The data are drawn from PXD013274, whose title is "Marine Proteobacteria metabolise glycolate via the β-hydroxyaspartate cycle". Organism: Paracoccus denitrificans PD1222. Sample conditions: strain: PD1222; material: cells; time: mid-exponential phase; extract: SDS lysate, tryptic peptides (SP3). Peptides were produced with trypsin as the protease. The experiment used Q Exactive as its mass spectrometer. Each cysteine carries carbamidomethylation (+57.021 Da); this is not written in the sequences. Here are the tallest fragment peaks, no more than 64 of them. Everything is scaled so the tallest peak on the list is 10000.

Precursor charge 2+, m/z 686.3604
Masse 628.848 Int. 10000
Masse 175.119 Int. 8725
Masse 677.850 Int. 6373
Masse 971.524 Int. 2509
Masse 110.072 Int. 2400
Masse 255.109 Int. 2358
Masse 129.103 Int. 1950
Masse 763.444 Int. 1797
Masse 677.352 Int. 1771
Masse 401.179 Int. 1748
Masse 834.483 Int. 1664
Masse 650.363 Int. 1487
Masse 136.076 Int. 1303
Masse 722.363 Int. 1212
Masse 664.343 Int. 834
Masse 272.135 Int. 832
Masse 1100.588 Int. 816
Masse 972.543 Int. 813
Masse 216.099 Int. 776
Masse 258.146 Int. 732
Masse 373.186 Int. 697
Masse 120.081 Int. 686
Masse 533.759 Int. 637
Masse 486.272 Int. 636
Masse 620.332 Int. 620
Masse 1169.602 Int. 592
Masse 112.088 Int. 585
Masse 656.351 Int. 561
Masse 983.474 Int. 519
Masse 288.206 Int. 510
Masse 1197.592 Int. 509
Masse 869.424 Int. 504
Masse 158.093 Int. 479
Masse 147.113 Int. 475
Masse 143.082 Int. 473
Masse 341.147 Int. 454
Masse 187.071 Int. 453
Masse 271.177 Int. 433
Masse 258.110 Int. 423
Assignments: y_1 = 175.119, y_2 = 288.206, y_5 = 650.363, y_6 = 763.444, y_7 = 834.483, y_8 = 971.524, y_8(2+) = 486.272, y_9 = 1100.588, y_10(2+) = 628.848, b_2 = 272.135, b_3 = 401.179, b_6 = 722.363, b_7 = 869.424, b_8 = 983.474, b_10 = 1197.592, y_1-NH3 = 158.093, y_2-NH3 = 271.177, y_10-NH3(2+) = 620.332, b_2-NH3 = 255.109, b_9-H2O(2+) = 533.759, a_3 = 373.186, a_10 = 1169.602, p-H2O(2+) = 677.352, p-NH3(2+) = 677.850, internal NT = 216.099, immonium H = 110.072, immonium R-NH3 = 112.088, immonium F = 120.081
Likeliest peptide: DREHAIFNTLR
Confidence in the match: almost certain, 99%
Chemical formula: C59H94N20O18; Protein: DEAD/DEAH box helicase domain protein (Pden_4366, A1BA86); Location: 238-248; Taxon: Paracoccus denitrificans; Order not shown by the fragments: none